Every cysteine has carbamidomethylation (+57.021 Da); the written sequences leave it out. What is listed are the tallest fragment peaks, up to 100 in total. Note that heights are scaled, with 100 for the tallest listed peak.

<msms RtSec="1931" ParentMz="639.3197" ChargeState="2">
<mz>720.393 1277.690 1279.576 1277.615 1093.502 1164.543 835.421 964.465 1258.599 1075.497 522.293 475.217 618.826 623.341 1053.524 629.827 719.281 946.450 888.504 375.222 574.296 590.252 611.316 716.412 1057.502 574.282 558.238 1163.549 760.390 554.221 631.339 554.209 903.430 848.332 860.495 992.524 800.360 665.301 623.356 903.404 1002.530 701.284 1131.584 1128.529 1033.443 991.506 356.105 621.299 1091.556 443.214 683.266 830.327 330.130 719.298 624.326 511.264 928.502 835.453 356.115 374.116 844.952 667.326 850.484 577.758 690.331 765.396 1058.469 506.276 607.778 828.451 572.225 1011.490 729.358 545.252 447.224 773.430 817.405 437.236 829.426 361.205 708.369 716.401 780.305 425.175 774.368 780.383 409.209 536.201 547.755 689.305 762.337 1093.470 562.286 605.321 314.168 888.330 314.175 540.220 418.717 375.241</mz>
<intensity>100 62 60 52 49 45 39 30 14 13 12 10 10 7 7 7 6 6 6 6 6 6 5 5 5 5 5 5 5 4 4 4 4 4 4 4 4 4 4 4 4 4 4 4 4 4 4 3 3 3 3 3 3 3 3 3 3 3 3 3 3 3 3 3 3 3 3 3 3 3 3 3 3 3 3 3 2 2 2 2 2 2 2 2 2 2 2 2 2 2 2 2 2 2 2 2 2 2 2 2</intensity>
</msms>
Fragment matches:
y6	720.39
y9	1093.50
y10	1164.54
y7	835.42
y8	964.47
y9-H2O	1075.50
y4	522.29
int PTFQ(deam)	475.22
y5	623.34
y8-H2O	946.45
y3	375.22
b5	558.24
b8	903.40
b4	443.21
int AEE	330.13
y7-H2O	817.41
y7-H2O^2	409.21
b3	314.17
First choice: LAEEDPTFQ(deam)VK, probability 0.98
Calculated monoisotopic mass: 1276.6187 Da
Matched intensity: 43%
Precursor neutral mass: 1276.625 Da
Order not fixed by the main ion series: Q9-K11

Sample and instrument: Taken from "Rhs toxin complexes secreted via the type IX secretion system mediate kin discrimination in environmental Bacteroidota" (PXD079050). The sample is from Chryseobacterium nematophagum. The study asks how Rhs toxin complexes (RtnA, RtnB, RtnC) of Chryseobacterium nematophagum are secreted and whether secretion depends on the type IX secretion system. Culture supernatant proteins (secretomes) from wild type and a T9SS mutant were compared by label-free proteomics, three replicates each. Conditions of this sample: material: culture supernatant (secreted proteins); time: overnight culture; extract: TCA precipitation. Proteins were subjected to digestion with trypsin. The experiment used timsTOF HT as its mass spectrometer.